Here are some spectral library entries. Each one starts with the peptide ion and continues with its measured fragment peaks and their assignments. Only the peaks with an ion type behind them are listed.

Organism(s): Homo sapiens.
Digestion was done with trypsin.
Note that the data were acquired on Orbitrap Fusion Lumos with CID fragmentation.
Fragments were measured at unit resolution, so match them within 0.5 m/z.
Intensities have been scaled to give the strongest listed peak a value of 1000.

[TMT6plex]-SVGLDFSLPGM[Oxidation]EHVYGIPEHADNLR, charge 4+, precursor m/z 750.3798
476.34 [120] y(8)^2; 586.36 [59] b(4); 588.27 [47] y(5); 651.05 [560] y(17)^3; 701.39 [160] b(5)
848.47 [40] b(6); 917.46 [149] b(7)-18; 927.53 [35] y(16)^2; 935.52 [112] b(7); 936.43 [32] b(7) M+1
951.41 [93] y(8); 976.10 [1000] y(17)^2; 1024.59 [156] b(17)^2; 1030.54 [47] b(8)-18; 1032.59 [49] y(18)^2
1048.55 [138] b(8); 1049.52 [40] b(8) M+1; 1076.07 [55] y(19)^2
Estimated probability: 0.95

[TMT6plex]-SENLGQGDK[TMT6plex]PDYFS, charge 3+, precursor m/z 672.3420
253.05 [21] y(2); 458.31 [25] b(7)^2; 560.28 [38] b(3); 579.29 [85] y(8)^2; 610.22 [30] y(5)-18
628.23 [323] y(5); 629.18 [41] y(5) M+1; 643.36 [25] y(9)^2; 645.32 [22] a(4); 694.41 [1000] b(9)^2
730.35 [23] b(5); 800.42 [54] b(11)^2; 858.42 [40] b(6); 882.01 [322] b(12)^2
Estimated probability: 0.99

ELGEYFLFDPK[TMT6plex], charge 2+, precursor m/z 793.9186
376.25 [136] y(1); 429.16 [48] b(4); 473.32 [1000] y(2); 574.19 [162] b(5)-18; 579.98 [61] y(7)^2
588.34 [508] y(3); 592.12 [105] b(5); 711.33 [47] a(6); 718.45 [89] y(4)-17; 721.24 [195] b(6)-18
735.41 [750] y(4); 736.30 [62] y(4) M+1; 739.42 [198] b(6); 740.38 [68] b(6) M+1; 785.00 [138] p-18^2
834.41 [162] b(7)-18; 848.49 [374] y(5); 852.35 [318] b(7); 981.52 [82] b(8)-18; 995.56 [356] y(6)
999.48 [302] b(8); 1114.44 [401] b(9); 1158.53 [143] y(7)
Estimated probability: 0.99